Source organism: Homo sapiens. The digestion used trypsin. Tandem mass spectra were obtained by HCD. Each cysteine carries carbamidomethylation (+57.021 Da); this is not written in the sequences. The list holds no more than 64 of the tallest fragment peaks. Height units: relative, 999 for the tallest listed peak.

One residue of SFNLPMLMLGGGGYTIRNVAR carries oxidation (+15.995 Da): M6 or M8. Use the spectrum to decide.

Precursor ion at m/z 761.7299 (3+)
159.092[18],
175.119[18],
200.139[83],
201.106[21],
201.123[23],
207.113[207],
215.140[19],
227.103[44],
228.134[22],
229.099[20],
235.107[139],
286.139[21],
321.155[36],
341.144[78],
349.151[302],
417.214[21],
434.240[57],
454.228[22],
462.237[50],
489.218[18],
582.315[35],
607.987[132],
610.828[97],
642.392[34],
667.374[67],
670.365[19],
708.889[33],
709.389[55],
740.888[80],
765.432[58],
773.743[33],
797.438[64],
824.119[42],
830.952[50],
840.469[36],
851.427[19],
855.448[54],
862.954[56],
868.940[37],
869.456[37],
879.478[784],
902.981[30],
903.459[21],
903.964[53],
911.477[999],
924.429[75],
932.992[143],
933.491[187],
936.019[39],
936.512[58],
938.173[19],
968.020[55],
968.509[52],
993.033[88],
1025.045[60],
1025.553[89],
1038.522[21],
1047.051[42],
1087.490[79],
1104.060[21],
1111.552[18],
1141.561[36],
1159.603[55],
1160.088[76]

It is on M8, making the peptide SFNLPMLM[Oxidation]LGGGGYTIRNVAR. Supporting ion data: y14++ at 740.888 and y15++ at 797.438. Fit: M8, not M6.

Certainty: 99%
Peak labels:
y17++: 911.477
y17-CH4SO++: 879.478
b3: 349.151
a2: 207.113
b2: 235.107
y12++: 610.828
y19++ isotope: 1025.553
internal NL-CO: 200.139
y14++: 740.888
y13++: 667.374
y15++: 797.438
y19++: 1025.045
y15-CH4SO++: 765.432
a4: 434.240
y16++: 862.954
y14-CH4SO++ isotope: 709.389
y18++: 968.020
b17-H2O++: 903.964
y16-CH4SO++: 830.952
b4: 462.237
y18-CH4SO++: 936.019
a3: 321.155
y11++: 582.315
y14-CH4SO++: 708.889
internal NL: 228.134
internal PM-CO: 201.106
internal PM: 229.099
internal TI: 215.140
y1: 175.119
internal PMLM[Oxidation]: 489.218